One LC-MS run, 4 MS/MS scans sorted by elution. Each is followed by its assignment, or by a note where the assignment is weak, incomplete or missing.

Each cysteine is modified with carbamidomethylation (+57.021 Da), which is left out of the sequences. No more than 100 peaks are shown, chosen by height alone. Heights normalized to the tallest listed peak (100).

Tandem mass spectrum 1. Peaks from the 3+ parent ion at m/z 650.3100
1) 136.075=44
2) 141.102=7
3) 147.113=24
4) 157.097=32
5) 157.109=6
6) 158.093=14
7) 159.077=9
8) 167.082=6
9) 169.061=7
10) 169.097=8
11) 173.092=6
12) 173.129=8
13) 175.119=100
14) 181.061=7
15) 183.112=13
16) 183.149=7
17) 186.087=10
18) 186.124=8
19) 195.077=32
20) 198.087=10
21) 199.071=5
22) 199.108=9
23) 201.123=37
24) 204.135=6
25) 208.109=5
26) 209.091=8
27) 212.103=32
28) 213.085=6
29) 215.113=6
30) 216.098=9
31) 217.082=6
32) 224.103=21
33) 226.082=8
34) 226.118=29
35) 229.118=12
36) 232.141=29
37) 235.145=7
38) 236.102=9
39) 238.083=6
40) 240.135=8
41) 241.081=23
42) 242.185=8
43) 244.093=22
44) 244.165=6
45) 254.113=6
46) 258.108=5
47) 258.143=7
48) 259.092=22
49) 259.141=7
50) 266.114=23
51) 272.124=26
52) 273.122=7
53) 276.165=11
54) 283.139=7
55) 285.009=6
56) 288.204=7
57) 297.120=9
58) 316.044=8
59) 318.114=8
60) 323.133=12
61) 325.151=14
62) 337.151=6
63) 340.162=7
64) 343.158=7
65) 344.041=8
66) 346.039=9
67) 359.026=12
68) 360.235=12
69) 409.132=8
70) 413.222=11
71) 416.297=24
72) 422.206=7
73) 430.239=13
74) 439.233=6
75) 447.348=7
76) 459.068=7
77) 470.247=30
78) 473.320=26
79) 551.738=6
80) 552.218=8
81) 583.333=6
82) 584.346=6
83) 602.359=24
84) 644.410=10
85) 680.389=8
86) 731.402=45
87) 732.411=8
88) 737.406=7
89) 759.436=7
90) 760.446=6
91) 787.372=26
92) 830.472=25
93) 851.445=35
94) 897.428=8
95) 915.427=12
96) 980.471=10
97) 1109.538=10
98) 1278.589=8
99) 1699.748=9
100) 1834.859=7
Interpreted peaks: 175.119 y(1) +R; 276.165 y(2) +T; 413.222 y(3) +H; 470.247 y(4) +G; 583.333 y(5) +L; 680.389 y(6) +P; 737.406 y(7) +G; 851.445 y(9) +GG; 1109.538 y(11) +EE; 1834.859 y(19); 212.103 b(2) +NP; 283.139 b(3) +A; 340.162 b(4) +G; 439.233 b(5) +V; 157.109 y(1)-18; 158.093 y(1)-17; 259.141 y(2)-17; 1278.589 y(13)-17; 195.077 b(2)-17; 266.114 b(3)-17; 323.133 b(4)-17; 422.206 b(5)-17; 226.082 int. EGG-18; 226.118 int. PAG; 244.093 int. EGG; 273.122 int. SQG
Best hit: NPAGVSQGQ(deam)EEGGGPLGHTR
Probability correct: 45%
Other possibilities: NPAGVSQ(deam)GQEEGGGPLGHTR [35%]; NPAGVSQGQEEGGGPLGHTR at M+1 [15%]
Protein: von Willebrand factor A domain-containing protein 7 (VWA7, Q9Y334)
Protein positions: 543-562

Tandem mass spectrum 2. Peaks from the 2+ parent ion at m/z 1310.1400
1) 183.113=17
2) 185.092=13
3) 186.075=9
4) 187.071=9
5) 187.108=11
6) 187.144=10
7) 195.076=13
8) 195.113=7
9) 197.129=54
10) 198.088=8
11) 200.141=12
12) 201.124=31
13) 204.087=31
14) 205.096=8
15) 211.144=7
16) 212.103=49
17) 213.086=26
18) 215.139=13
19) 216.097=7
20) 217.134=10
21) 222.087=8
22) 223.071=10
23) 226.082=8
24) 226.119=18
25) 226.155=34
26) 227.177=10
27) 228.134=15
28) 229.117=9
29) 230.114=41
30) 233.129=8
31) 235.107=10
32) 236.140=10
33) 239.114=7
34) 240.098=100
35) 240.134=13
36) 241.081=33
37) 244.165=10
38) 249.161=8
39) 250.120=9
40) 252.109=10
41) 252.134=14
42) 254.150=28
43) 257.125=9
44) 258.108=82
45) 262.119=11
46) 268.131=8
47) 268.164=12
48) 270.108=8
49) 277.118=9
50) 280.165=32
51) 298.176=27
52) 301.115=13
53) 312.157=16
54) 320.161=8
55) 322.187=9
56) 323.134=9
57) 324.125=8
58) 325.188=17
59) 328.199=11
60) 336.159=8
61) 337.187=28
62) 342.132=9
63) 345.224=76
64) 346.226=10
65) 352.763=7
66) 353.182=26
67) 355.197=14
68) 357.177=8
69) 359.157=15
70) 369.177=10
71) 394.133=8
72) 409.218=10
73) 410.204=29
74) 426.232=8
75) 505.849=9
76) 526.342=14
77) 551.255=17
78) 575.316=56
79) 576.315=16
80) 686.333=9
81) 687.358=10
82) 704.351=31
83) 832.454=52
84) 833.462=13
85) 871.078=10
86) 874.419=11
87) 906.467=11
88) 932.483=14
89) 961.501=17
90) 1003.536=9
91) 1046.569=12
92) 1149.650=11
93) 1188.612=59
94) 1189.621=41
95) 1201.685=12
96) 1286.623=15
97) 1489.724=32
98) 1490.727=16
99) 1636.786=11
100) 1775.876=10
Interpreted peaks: 345.224 y(3) +GLR; 575.316 y(5) +TE; 704.351 y(6) +E; 832.454 y(7) +K; 961.501 y(8) +E; 1188.612 y(10) +NL; 1489.724 y(12) +WD; 1636.786 y(13) +F; 258.108 b(2) +EQ; 328.199 y(3)-17; 686.333 y(6)-18; 1286.623 y(11)-17; 874.419 y(14)-18^2+; 240.098 b(2)-18; 241.081 b(2)-17; 353.182 b(3)-18; 410.204 b(4)-18; 230.114 a(2); 254.150 int. GPV; 268.164 int. LGP; 280.165 int. PVT-18; 298.176 int. PVT; 355.197 int. GPVT; 357.177 int. NLE; 359.157 int. TQE; 426.232 int. PVTQ; 346.226 y(3) M+1; 576.315 y(5) M+1; 833.462 y(7) M+1; 1189.621 y(10) M+1; 1490.727 y(12) M+1
Best hit: EQLGPVTQEFWDNLEKETEGLR at M+1
Probability correct: 90%
Other possibilities: nothing close
Chemical formula: C115H176N30O40
Share of listed intensity explained: 51%
Protein: Apolipoprotein A-I (APOA1, P02647)
Protein positions: 86-107
Residues the ladder does not order: E1-Q2, L3-E9, W11-D12, N13-L14, T18-E19, G20-R22

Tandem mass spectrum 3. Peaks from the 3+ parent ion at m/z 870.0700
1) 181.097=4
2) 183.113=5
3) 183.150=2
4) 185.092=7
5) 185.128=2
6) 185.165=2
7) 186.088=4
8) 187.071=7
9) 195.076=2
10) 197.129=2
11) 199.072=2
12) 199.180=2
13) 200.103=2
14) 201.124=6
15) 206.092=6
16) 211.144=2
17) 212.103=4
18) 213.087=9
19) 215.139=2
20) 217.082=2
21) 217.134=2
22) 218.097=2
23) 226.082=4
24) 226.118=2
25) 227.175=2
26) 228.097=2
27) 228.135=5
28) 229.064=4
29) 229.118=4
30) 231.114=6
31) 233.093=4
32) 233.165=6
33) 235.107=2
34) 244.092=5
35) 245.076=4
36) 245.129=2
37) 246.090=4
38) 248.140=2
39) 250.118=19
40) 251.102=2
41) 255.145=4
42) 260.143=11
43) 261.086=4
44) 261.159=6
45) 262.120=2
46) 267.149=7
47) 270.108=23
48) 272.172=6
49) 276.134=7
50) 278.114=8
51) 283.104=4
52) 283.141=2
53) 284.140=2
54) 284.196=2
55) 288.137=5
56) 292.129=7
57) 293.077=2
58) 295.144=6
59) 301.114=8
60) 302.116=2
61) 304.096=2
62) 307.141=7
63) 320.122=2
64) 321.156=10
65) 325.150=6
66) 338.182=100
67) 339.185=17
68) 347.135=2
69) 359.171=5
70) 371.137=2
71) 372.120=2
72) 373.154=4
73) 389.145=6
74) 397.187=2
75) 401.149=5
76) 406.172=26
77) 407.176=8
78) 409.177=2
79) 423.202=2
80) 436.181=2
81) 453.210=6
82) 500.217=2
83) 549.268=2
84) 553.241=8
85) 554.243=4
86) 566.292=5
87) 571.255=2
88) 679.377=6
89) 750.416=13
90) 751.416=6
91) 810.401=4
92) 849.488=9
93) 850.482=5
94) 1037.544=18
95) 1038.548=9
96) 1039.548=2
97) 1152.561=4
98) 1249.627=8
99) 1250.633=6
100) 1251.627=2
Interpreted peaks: 338.182 y(2) +YR; 453.210 y(3) +D; 566.292 y(4) +L; 679.377 y(5) +L; 750.416 y(6) +A; 849.488 y(7) +V; 1037.544 y(9) +GM; 1152.561 y(10) +D; 1249.627 y(11) +P; 278.114 b(2) +NY; 406.172 b(3) +Q; 553.241 b(4) +F; 321.156 y(2)-17; 436.181 y(3)-17; 549.268 y(4)-17; 261.086 b(2)-17; 389.145 b(3)-17; 250.118 a(2); 185.092 int. PD-28; 185.128 int. AL; 187.071 int. GE; 199.180 int. LL-28; 201.124 int. LD-28; 212.103 int. NP; 213.087 int. PD; 218.097 int. NM-28; 226.082 int. EN-18; 227.175 int. LL; 229.118 int. LD; 233.165 int. FI-28; 244.092 int. EN; 246.090 int. NM; 248.140 int. QF-28; 261.159 int. FI; 267.149 int. FF-28; 270.108 int. PDG; 276.134 int. QF; 283.104 int. GEN-18; 284.196 int. VAL; 288.137 int. GMV; 292.129 int. YQ; 295.144 int. FF; 301.114 int. GEN; 304.096 int. DGM; 401.149 int. PDGM; 423.202 int. QFF; 500.217 int. PDGMV; 571.255 int. PDGMVA; 302.116 int. GEN M+1; 339.185 y(2) M+1; 407.176 b(3) M+1; 554.243 b(4) M+1; 751.416 y(6) M+1; 1038.548 y(9) M+1; 1039.548 y(9) M+2; 1250.633 y(11) M+1; 1251.627 y(11) M+2
Best hit: NYQFFIGENMNPDGMVALLDYR at M+1
Probability correct: 60%
Other possibilities: NYQFFIGEN(deam)MNPDGMVALLDYR [15%]; NYQFFIGENMN(deam)PDGMVALLDYR [10%]
Protein: Translationally-controlled tumor protein (TPT1, P13693)
Protein positions: 131-152

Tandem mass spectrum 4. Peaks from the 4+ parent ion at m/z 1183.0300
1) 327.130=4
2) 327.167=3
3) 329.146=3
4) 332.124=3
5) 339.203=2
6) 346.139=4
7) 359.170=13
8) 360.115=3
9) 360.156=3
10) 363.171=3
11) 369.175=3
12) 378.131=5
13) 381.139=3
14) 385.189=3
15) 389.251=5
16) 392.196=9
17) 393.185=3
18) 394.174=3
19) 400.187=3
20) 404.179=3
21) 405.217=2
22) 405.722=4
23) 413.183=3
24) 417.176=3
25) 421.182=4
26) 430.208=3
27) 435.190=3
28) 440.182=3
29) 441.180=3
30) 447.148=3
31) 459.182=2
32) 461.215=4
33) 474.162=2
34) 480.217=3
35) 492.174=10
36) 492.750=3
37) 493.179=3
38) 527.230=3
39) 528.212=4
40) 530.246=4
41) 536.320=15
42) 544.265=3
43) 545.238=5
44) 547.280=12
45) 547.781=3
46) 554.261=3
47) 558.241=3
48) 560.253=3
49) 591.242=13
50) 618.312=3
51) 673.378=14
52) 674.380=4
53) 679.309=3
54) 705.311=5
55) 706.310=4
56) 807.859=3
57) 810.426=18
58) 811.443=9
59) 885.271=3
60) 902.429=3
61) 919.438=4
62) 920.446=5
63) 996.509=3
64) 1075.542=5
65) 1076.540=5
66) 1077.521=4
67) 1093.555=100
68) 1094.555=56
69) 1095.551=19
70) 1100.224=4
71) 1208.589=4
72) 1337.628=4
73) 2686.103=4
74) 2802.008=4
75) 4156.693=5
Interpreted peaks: 389.251 y(3) +TLR; 536.320 y(4) +F; 673.378 y(5) +H; 405.722 y(6)^2+ +H; 996.509 y(8) +GE; 1093.555 y(9) +P; 547.280 y(9)^2+; 1208.589 y(10) +D; 1337.628 y(11) +E; 378.131 b(3) +DDF; 492.174 b(4) +N; 591.242 b(5) +V; 1075.542 y(9)-18; 1076.540 y(9)-17; 360.115 b(3)-18; 474.162 b(4)-18; 329.146 int. NVD; 359.170 int. PNF; 392.196 int. PFF; 405.217 int. TGVF; 421.182 int. PGEH; 430.208 int. APNF; 435.190 int. FSEA; 440.182 int. FEY; 545.238 int. PNFAD; 558.241 int. PGEHH; 679.309 int. PFFSEA; 705.311 int. PGEHHF; 493.179 b(4) M+1; 547.781 y(9)^2+ M+1; 674.380 y(5) M+1; 706.310 int. PGEHHF M+1; 1094.555 y(9) M+1; 1095.551 y(9) M+2
Best hit: DDFNVDYPFFSEAPNFADQTGVFEYFTNIEDPGEHHFTLR at M+1
Probability correct: 85%
Other possibilities: other [15%]
Chemical formula: C218H291N51O69
Share of listed intensity explained: 69%
Protein: Galactocerebrosidase (GALC, P54803)
Protein positions: 492-531
Residues the ladder does not order: D1-F3, D6-I29, G33-E34, T38-R40

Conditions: Source organism: Homo sapiens. Sample details: material: urinary exosomes. Cleaved with trypsin. The experiment used HCD for fragmentation.